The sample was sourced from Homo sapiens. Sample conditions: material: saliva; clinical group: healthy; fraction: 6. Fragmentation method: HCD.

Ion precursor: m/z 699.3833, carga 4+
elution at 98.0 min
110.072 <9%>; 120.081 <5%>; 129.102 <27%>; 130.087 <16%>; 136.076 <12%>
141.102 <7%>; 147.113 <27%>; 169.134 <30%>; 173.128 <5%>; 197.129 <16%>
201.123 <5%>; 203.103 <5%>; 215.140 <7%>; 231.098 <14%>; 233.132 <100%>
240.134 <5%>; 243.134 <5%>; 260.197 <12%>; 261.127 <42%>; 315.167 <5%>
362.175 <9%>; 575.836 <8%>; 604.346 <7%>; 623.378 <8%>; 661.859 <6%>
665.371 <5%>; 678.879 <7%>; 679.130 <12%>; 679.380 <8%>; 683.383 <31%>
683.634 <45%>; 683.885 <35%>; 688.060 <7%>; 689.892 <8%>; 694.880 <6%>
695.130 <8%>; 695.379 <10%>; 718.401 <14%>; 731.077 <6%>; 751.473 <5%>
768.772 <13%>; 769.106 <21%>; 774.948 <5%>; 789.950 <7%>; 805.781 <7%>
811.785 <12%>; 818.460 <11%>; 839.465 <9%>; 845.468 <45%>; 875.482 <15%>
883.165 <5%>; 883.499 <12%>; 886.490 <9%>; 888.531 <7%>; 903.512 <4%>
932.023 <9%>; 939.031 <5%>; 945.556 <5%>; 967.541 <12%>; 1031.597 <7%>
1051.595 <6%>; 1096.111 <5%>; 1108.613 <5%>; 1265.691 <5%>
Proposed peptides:
1. M[+15.9949]LTELEKALNSIIDVYHKYSLIKG (0.99)
Modifications: oxidation on M1
Calculated mass: 2793.4987 Da
Explained intensity: 71%
Source protein: Protein S100-A8 (S100A8, P05109)
Position in protein: 1-24
Taxon: Homo sapiens
Neutral mass: 2793.504 Da
Identified fragments: 233.132: a2; 683.634: precursor-CH4SO⁴⁺ isotope; 845.468: y22³⁺; 261.127: b2; 683.885: precursor-CH4SO⁴⁺ 2nd isotope; 683.383: precursor-CH4SO⁴⁺; 769.106: y20³⁺ isotope; 197.129: b2-CH4SO; 875.482: y15²⁺; 231.098: int. TE; 718.401: y12²⁺; 768.772: y20³⁺; 136.076: imm Y; 967.541: y17²⁺; 811.785: y21³⁺; 883.499: y23³⁺ isotope; 818.460: y14²⁺; 695.379: precursor-NH3⁴⁺ isotope; 362.175: b3; 110.072: imm H; 932.023: y16²⁺; 695.130: precursor-NH3⁴⁺; 604.346: y10²⁺; 688.060: y18³⁺; 1031.597: y18²⁺; 215.140: int. LT; 661.859: y11²⁺; 694.880: precursor-H2O⁴⁺; 731.077: y19³⁺; 883.165: y23³⁺; 201.123: int. SI; 203.103: int. TE-CO; 1096.111: y19²⁺; 945.556: y8; 315.167: int. LNS; 173.128: int. SI-CO; 1108.613: y9; 774.948: y13²⁺; 243.134: int. EL